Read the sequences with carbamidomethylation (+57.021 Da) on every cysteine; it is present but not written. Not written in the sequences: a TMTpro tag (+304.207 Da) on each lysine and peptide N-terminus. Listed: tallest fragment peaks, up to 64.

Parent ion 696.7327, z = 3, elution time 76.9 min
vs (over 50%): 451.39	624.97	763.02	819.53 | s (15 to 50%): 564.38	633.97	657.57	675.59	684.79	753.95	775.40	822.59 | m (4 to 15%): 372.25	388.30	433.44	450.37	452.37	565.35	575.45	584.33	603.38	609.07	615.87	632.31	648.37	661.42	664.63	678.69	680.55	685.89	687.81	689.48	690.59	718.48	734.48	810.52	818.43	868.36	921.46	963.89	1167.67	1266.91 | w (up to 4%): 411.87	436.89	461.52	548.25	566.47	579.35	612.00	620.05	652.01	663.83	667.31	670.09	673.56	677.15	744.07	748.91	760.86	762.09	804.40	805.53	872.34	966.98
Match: QGLDGPPPTVEELK, confident, 99%
Modifications: only the fixed ones
Elemental formula: C81[13C]14H156N18[15N]4O29
Calculated mass: 2087.1760 Da
Mass error: +0.1 ppm
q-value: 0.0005
Protein match: Tumor necrosis factor alpha-induced protein 2 (TNFAIP2, Q03169)
Species: Homo sapiens
Observed mass: 2087.176 Da
Peaks accounted for: 451.39 y(1), 452.37 y(1) M+1, 564.38 y(2), 565.35 y(2) M+1, 584.33 b(9) 2+, 603.38 b(3), 609.07 y(8) 2+, 624.97 b(10)-H2O 2+, 633.97 b(10) 2+, 657.57 y(9) 2+, 675.59 y(3)-H2O, 718.48 b(4), 753.95 b(12)-H2O 2+, 763.02 b(12) 2+, 775.40 b(5), 805.53 y(4)-NH3, 810.52 b(13)-H2O 2+, 819.53 b(13) 2+, 822.59 y(4), 1167.67 b(9), 1266.91 b(10)

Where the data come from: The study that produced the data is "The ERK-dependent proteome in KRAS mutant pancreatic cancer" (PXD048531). The sample was prepared from Homo sapiens. Sample conditions: material: cultured cells; health: pancreatic ductal adenocarcinoma (KRAS mutant); extract: total peptides (global proteome); multiplexed conditions: SCH772984 1 uM vs vehicle (DMSO), 1 h and 24 h; fraction: 15. Enzyme: trypsin. Run on Orbitrap Fusion Lumos, fragmented with CID. MS2 resolution: low (0.5 m/z tolerance).